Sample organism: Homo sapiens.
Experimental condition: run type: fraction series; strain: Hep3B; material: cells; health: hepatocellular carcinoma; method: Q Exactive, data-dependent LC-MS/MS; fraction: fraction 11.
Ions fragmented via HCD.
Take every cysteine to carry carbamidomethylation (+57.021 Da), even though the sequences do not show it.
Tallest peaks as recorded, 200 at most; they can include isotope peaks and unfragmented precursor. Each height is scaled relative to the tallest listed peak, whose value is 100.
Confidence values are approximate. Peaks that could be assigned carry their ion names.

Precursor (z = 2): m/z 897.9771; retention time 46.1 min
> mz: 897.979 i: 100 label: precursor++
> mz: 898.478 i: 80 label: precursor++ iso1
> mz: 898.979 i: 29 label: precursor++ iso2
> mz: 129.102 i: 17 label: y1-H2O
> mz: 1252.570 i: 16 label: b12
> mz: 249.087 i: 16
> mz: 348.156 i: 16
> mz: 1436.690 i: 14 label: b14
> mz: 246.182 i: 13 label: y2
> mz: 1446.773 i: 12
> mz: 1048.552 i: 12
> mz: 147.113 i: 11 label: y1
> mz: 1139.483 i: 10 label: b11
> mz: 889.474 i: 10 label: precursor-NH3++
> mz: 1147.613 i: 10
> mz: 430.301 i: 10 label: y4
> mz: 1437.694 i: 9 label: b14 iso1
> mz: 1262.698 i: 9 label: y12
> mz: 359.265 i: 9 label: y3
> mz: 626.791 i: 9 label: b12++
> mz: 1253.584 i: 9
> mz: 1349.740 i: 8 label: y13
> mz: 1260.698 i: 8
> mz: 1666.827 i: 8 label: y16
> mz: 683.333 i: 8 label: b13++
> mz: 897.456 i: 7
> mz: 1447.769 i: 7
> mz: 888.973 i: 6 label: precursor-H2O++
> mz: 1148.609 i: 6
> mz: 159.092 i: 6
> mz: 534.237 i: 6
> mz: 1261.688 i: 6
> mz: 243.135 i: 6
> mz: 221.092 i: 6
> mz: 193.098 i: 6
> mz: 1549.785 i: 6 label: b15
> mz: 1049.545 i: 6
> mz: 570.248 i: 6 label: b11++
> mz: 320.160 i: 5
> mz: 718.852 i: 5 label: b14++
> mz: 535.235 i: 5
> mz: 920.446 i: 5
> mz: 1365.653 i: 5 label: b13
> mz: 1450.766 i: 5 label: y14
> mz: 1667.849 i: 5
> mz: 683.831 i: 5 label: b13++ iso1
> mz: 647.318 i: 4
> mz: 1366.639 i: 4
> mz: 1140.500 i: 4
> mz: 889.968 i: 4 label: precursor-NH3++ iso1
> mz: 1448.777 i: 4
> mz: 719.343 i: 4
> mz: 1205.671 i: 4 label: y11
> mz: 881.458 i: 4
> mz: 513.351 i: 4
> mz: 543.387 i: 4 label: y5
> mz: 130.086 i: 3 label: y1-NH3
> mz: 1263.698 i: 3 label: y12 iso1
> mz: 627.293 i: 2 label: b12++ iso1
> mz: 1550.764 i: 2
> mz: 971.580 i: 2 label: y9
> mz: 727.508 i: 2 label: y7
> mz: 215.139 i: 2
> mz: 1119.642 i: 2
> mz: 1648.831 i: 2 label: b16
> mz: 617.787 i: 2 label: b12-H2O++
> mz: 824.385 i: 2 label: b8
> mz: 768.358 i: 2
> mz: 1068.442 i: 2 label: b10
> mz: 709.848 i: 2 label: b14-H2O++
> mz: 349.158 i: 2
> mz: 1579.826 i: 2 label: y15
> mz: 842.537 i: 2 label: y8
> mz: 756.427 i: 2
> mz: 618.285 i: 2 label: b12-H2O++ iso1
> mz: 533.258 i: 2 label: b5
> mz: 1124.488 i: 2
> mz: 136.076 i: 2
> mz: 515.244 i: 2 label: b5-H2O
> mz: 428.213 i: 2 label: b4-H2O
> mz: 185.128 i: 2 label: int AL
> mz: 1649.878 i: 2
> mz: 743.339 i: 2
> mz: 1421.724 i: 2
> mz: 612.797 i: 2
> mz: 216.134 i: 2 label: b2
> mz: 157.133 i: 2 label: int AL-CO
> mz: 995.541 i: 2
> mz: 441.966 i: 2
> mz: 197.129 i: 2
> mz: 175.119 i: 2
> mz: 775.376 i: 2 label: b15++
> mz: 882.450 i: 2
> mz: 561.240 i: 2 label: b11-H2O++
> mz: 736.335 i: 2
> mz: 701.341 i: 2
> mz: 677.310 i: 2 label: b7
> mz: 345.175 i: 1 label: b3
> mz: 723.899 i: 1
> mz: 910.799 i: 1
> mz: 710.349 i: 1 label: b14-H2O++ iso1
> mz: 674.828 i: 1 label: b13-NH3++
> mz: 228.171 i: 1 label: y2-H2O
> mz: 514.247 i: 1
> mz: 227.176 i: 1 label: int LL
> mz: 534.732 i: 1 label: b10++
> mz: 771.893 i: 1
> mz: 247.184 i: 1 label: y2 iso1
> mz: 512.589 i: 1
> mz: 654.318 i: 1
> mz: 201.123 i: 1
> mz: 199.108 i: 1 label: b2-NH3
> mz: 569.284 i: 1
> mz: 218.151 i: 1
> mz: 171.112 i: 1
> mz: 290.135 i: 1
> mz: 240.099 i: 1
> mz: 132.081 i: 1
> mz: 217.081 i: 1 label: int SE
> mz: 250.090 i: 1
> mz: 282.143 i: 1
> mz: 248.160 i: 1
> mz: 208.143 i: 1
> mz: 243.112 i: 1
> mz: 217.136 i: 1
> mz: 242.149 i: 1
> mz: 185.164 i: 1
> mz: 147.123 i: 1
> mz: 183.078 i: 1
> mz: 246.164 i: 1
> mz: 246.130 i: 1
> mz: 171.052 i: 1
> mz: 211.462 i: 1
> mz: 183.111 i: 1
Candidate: KSETSGSFEDALLAIVK 0.99
Elemental formula: C79H131N19O28
Error: -0.8 ppm
Share of listed intensity explained: 65%
Residues whose order the peaks leave open: none